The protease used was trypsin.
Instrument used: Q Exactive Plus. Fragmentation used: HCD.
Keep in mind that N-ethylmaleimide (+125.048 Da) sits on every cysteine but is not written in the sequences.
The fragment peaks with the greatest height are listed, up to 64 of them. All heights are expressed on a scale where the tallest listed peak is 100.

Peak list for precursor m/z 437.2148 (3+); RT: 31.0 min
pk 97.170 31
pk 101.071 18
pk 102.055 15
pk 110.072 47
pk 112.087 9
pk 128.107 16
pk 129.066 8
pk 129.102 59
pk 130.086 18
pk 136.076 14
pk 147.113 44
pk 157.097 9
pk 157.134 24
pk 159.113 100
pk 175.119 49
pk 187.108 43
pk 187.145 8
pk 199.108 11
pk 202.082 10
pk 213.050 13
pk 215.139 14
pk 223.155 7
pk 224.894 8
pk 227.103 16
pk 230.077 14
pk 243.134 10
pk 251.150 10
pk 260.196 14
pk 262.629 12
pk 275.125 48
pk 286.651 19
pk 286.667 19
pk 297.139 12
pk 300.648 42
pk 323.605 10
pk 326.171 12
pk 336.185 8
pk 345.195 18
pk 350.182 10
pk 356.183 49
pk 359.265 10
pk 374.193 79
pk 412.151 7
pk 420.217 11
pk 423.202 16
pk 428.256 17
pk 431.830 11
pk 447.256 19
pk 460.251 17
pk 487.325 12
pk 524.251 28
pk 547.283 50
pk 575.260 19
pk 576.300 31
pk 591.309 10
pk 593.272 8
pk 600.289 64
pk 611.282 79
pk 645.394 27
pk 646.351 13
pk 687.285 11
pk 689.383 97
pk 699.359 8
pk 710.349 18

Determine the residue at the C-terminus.
It is arginine (R).

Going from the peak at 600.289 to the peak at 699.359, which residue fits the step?
The separation is 99.070, consistent with valine (V) at residue mass 99.068.

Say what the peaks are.
  175.119 y1+ +R
  423.202 y3+ +M[Oxidation]T
  524.251 y4+ +T
  262.629 y4++
  611.282 y5+ +S
  710.349 y6+ +V
  275.125 b2+ +HH
  374.193 b3+ +V
  600.289 b5+ +PE
  300.648 b5++
  699.359 b6+ +V
  350.182 b6++
  460.251 y4-CH4SO+
  547.283 y5-CH4SO+
  593.272 y5-H2O+
  297.139 y5-H2O++
  646.351 y6-CH4SO+
  356.183 b3-H2O+
  326.171 internal-VPE
  102.055 imm. E
  110.072 imm. H
  112.087 imm. R-NH3

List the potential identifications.
HHVPEVSTM[Oxidation]TR [99%]

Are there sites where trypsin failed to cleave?
Zero.

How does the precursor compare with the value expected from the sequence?
Theoretical m/z 437.2154; mass error -1.4 ppm.